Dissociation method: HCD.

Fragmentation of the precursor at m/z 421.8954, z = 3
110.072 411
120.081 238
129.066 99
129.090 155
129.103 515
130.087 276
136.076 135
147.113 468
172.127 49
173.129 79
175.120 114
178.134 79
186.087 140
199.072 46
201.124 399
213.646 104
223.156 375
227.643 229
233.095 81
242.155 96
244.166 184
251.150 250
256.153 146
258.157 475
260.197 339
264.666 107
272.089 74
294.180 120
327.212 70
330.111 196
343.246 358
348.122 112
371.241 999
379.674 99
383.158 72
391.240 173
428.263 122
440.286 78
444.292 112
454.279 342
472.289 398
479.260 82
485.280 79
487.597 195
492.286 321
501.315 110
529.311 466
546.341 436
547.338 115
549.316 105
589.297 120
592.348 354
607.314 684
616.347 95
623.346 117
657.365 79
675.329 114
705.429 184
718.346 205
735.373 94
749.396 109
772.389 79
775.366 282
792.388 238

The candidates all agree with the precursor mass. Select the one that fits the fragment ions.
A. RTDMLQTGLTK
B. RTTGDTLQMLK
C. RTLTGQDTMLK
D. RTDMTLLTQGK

C fits best.

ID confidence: confident
Ions assigned: 129.103 is y(1)-H2O | 130.087 is y(1)-NH3 | 147.113 is y(1) | 186.087 is internal-GQ | 227.643 is b(4)-H2O(2+) | 233.095 is internal-TM | 256.153 is b(5)-H2O(2+) | 258.157 is b(2) | 260.197 is y(2) | 330.111 is internal-DTM-H2O | 343.246 is a(3) | 348.122 is internal-DTM | 371.241 is b(3) | 391.240 is y(3) | 444.292 is a(4) | 454.279 is b(4)-H2O | 472.289 is b(4) | 492.286 is y(4) | 501.315 is a(5) | 529.311 is b(5) | 589.297 is y(5)-H2O | 607.314 is y(5) | 657.365 is b(6) | 718.346 is y(6)-NH3 | 735.373 is y(6) | 772.389 is b(7) | 775.366 is y(7)-NH3 | 792.388 is y(7)